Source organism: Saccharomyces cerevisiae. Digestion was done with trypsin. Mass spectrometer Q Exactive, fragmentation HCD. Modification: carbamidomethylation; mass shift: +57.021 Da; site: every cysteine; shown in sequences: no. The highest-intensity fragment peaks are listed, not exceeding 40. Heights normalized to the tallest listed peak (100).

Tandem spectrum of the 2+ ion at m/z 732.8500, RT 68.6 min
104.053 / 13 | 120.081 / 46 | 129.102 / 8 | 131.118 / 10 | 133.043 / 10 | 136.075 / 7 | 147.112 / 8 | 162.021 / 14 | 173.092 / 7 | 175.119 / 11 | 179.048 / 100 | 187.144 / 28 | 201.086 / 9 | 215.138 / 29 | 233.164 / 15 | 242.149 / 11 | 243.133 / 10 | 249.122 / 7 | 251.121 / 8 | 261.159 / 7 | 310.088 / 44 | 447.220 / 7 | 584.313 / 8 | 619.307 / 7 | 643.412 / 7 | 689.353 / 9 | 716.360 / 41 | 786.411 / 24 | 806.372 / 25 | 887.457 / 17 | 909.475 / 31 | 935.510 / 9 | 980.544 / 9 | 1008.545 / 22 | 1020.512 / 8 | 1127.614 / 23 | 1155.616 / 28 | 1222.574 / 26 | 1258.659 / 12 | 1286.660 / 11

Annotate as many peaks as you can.
179.05 y1 | 310.09 y2 | 1222.57 y10 | 243.13 b2 | 584.31 b5 | 909.48 b8 | 1008.55 b9 | 1155.62 b10 | 1286.66 b11 | 215.14 a2 | 980.54 a9 | 1127.61 a10 | 1258.66 a11 | 104.05 Imm-M | 120.08 Imm-F | 133.04 Imm-C(cam)

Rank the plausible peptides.
1) IEGQRPVEVFMC: 0.99